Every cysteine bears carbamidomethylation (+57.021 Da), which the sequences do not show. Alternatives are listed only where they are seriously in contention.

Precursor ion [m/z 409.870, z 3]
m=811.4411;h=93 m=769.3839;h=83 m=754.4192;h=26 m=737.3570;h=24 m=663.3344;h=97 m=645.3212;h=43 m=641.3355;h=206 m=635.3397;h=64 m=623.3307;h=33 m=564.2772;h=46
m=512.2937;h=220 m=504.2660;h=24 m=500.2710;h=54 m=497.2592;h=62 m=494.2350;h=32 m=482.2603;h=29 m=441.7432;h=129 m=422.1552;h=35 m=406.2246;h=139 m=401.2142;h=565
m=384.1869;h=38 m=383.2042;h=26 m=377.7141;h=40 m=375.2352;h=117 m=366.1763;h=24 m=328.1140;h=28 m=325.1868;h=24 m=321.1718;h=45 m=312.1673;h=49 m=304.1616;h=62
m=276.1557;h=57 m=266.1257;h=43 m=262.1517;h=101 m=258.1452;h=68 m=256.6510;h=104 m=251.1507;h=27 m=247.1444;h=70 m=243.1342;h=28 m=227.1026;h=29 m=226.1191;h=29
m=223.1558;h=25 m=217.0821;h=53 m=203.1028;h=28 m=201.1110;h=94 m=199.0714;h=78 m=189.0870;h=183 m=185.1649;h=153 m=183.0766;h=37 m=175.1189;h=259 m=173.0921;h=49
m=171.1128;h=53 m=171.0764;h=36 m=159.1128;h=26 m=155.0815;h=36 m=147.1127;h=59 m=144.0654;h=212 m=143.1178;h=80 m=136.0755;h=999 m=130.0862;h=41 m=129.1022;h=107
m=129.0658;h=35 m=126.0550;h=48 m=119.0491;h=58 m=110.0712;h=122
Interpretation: DTEAGLEHISR
Certainty: near certain, 99%
Other contenders: none in contention
Mods: none
Molecular formula: C50H82N16O20
Calculated monoisotopic mass: 1226.5891 Da
Bonds covered: 9 of 10
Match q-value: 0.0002
Observed mass: 1226.588 Da
Residues the ladder does not order: D1-T2
Marked peaks:
110.0712 imm(H)
175.1189 y1
189.0870 a2
199.0714 b2-H2O
217.0821 b2
256.6510 y4++
262.1517 y2
312.1673 y5-H2O++
321.1718 y5++
328.1140 b3-H2O
375.2352 y3
377.7141 y6++
406.2246 y7++
441.7432 y8++
497.2592 y9-H2O++
512.2937 y4
623.3307 y5-H2O
641.3355 y5
754.4192 y6
811.4411 y7

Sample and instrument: Digested with trypsin. Fragmentation was carried out by HCD, with Orbitrap Exploris 480 as the instrument.